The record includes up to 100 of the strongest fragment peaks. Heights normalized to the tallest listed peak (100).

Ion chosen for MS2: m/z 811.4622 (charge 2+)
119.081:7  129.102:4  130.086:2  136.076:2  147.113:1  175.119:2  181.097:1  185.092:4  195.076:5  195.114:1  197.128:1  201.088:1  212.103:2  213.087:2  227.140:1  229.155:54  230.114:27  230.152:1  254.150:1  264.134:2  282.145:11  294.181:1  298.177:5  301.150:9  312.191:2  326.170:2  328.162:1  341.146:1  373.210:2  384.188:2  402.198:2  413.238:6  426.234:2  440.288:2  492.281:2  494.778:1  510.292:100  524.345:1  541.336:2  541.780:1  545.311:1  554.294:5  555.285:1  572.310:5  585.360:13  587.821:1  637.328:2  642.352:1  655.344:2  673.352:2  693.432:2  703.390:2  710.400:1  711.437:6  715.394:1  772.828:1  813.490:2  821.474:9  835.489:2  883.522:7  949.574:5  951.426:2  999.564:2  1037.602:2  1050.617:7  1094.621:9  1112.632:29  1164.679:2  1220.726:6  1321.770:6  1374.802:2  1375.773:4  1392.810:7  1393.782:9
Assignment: TQATGLTKPTLPPSPL
Est. probability: 99%
Theoretical neutral mass: 1620.9087 Da; Share of listed intensity explained: 79%; Protein: Rho GTPase-activating protein 8 (ARHGAP8, P85298); Protein positions: 442-457; Taxon: Homo sapiens; Precursor neutral mass: 1620.910 Da; Order taken from the database: T1-Q2, G5-L6, P9-L11, P13-S14, P15-L16
Explained peaks:
| m/z | ion |
|---|---|
| 229.155 | y2 |
| 413.238 | y4 |
| 510.292 | y5 |
| 821.474 | y8 |
| 949.574 | y9 |
| 1050.617 | y10 |
| 1220.726 | y12 |
| 1321.770 | y13 |
| 1392.810 | y14 |
| 230.114 | b2 |
| 301.150 | b3 |
| 402.198 | b4 |
| 572.310 | b6 |
| 673.352 | b7 |
| 1112.632 | b11 |
| 1393.782 | b14 |
| 298.177 | y3-H2O |
| 492.281 | y5-H2O |
| 1374.802 | y14-H2O |
| 212.103 | b2-H2O |
| 213.087 | b2-NH3 |
| 384.188 | b4-H2O |
| 554.294 | b6-H2O |
| 655.344 | b7-H2O |
| 1094.621 | b11-H2O |
| 1375.773 | b14-H2O |
| 185.092 | internal PS |
| 195.114 | internal PP |
| 230.152 | internal TK |
| 264.134 | internal PPS-H2O |
| 282.145 | internal PPS |
| 294.181 | internal PTL-H2O |
| 312.191 | internal PTL |
| 373.210 | internal TGLT |
| 440.288 | internal LTKP |

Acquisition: organism=Homo sapiens. The fragmentation method was HCD.